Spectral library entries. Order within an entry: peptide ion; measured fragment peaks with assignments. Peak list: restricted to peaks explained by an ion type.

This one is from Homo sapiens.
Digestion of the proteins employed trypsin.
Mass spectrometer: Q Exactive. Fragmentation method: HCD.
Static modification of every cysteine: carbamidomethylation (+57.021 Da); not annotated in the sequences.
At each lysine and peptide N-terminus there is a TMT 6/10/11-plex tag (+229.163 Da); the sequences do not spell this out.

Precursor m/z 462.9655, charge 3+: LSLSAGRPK
230.170=999 whole tag
473.328=821 y2
376.275=410 y1
430.286=319 b2
630.402=231 b4
343.254=219 b1
543.371=198 b3
237.167=161 y2^2+
522.821=147 y8^2+
315.259=145 a1
457.784=123 b7^2+
758.461=107 b6
612.394=90 b4-18
1044.635=72 y8
669.426=68 y4-17
701.439=41 b5
515.375=38 a3
306.703=35 y3-17^2+
897.533=35 b7-17
757.480=33 y5
How sure: very high

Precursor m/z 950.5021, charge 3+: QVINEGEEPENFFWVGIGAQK
1128.573=999 b8
802.498=671 y6
632.392=600 y4
341.145=365 PEN internal
999.531=353 b7
230.170=326 whole tag
376.276=310 y1
570.382=272 b3
813.466=234 b5
457.297=225 b2
901.563=224 y7
504.334=212 y2
684.423=189 b4
575.371=181 y3
358.229=176 b1
488.214=168 PENF internal
159.092=150 imm. W
227.103=146 EP internal
1087.643=109 y8
870.488=102 b6
120.081=102 imm. F
745.476=96 y5
1110.561=94 b8-18
1100.581=80 a8
1354.668=78 b10
1111.548=67 b8-17
1234.715=59 y9
785.476=56 y6-17
199.108=37 EP-28 internal
971.534=35 a7
330.234=28 a1
429.303=28 a2
487.306=27 y2-17
1468.719=27 b11
334.155=25 FW internal
228.134=21 IN internal
How sure: very high

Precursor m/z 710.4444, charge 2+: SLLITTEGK
543.371=999 b3
230.170=903 whole tag
430.286=575 b2
764.436=532 y5
433.298=446 y2
317.202=443 b1
656.455=387 b4
877.520=329 y6
663.389=251 y4
376.276=250 y1
402.290=203 a2
515.377=172 a3
757.503=160 b5
990.607=157 y7
562.341=135 y3
987.599=63 b7
412.276=61 b2-18
289.208=58 a1
701.441=56 p-18^2+
1103.685=54 y8
1044.613=52 b8
628.459=35 a4
How sure: very high

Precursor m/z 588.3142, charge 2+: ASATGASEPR
272.171=999 y2
230.170=415 whole tag
255.145=286 y2-17
175.119=275 y1
904.460=268 b8
876.460=188 a8
688.381=179 b6
775.415=147 b7
617.346=144 b5
875.421=129 y9
388.238=127 b2
301.208=76 b1
459.276=63 b3
273.213=56 a1
158.092=43 y1-17
886.441=41 b8-18
560.326=40 b4
254.161=38 y2-18
757.399=38 b7-18
431.278=34 a3
How sure: very high

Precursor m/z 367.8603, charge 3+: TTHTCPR
533.250=999 y4
432.265=844 b2
272.171=621 y2
255.145=593 y2-17
331.218=568 b1
175.119=526 y1
230.170=481 whole tag
432.202=422 y3
414.255=370 b2-18
361.857=360 p-18^3+
326.653=312 y5-18^2+
303.223=239 a1
404.271=206 a2
158.092=187 y1-17
285.166=148 b3^2+
326.684=140 b4-18^2+
239.114=104 TH internal
406.700=101 b5-18^2+
541.329=98 a3
515.240=97 y4-18
652.298=93 y5-18
569.324=92 b3
415.176=48 y3-17
262.085=47 TC internal
How sure: very high

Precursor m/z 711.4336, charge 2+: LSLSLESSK
230.170=999 whole tag
376.276=358 y1
430.287=292 b2
343.254=238 b1
463.308=210 y2
879.500=194 y6
315.260=190 a1
1079.615=188 y8
630.403=158 b4
679.382=117 y4
543.372=111 b3
792.468=85 y5
515.378=67 a3
402.292=53 a2
743.487=53 b5
431.245=49 y6-18^2+
992.579=44 y7
612.392=42 b4-18
702.428=40 p-18^2+
How sure: very high